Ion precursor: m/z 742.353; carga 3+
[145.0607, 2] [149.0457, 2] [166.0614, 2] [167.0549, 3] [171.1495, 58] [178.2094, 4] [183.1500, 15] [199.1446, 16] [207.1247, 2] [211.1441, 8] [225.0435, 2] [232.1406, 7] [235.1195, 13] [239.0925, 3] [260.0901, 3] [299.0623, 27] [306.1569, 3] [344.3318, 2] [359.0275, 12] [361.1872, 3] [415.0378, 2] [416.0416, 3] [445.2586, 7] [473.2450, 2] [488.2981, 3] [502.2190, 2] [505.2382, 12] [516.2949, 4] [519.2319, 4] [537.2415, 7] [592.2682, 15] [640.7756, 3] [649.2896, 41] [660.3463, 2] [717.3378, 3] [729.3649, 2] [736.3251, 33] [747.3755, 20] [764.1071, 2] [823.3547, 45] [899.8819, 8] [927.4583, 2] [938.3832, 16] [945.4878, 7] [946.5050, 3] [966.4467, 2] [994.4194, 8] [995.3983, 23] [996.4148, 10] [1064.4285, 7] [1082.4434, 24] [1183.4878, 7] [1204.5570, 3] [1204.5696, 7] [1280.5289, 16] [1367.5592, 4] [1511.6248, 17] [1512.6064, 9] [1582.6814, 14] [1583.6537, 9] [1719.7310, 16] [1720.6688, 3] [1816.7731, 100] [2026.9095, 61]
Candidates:
1. VVPLPHAGSSPTSGDSSGSGSEGR | high
Cleavages seen: 18 of 23; Protein match: Uncharacterized protein LOC113498263 (LOC113498263, A0A7E5W065); Organism: Trichoplusia ni; Stretches of unproven order: P3-L4, G8-S9, G20-S21, G23-R24
Ions assigned:
mz,ion
145.0607,internal GS
171.1495,a2
183.1500,internal PL-CO
199.1446,b2
207.1247,internal PH-CO
211.1441,internal PL
232.1406,y2
235.1195,internal PH
260.0901,internal SGD
306.1569,internal PHA
361.1872,y3
445.2586,internal PLPH
505.2382,y5
516.2949,internal PLPHA
537.2415,internal PHAGSS
592.2682,y6
640.7756,y14++
649.2896,y7
736.3251,y8
823.3547,y9
899.8819,y20-H2O++
938.3832,y10
995.3983,y11
1064.4285,y12-H2O
1082.4434,y12
1183.4878,y13
1280.5289,y14
1367.5592,y15
1511.6248,y17
1582.6814,y18
1719.7310,y19
1816.7731,y20
2026.9095,y22

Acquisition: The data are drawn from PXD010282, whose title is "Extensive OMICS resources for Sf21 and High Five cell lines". Species in the dataset: Spodoptera frugiperda and Trichoplusia ni. Experimental condition: strain: High Five; material: cells; extract: tryptic peptides, high pH reversed-phase prefractionated; method: MaxQuant Andromeda peak list, HCD FTMS. The protease here was trypsin. These are deconvoluted peaks, so an ion of higher charge, the precursor included, can appear at its 1+ m/z.